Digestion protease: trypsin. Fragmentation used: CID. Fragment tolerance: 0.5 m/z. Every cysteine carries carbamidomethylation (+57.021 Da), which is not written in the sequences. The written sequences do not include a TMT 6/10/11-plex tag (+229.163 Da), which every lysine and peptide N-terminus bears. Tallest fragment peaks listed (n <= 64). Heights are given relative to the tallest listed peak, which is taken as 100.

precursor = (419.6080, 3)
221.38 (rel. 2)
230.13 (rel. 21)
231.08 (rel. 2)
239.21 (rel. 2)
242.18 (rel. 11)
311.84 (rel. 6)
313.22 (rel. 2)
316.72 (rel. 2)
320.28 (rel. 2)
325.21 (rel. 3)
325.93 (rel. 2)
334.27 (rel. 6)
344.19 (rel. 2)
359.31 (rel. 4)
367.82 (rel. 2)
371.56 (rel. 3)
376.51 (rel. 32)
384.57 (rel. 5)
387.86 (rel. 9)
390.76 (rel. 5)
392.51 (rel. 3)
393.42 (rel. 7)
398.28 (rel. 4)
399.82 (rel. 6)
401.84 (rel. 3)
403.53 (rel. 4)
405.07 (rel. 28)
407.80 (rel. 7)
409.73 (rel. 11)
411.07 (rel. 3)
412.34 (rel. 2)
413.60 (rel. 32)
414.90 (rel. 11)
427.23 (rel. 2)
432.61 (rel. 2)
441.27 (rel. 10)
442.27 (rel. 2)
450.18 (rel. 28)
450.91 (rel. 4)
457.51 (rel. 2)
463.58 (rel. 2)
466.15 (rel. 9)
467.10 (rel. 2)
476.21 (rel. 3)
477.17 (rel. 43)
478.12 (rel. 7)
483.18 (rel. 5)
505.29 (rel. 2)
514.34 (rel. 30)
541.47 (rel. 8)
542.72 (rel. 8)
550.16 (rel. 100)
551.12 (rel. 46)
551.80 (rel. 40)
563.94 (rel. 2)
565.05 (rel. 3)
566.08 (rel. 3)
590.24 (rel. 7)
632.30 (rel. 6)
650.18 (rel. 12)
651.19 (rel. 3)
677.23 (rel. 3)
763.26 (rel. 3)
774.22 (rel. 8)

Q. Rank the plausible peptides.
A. PRPSITK (99%)

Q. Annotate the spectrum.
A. 477.17 y2+; 413.60 prec-H2O+++; 242.18 b2++; 441.27 b6++; 466.15 b2-NH3+ or y6++; 387.86 y5++; 774.22 y5+; 478.12 y2+ M+1; 590.24 y3+; 483.18 b2+; 677.23 y4+

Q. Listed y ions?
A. y2, y3, y4 and y5.

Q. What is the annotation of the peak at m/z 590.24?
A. The annotation at m/z 590.24 is y3+, which stands for the last 3 residues (ITK), charge 1+.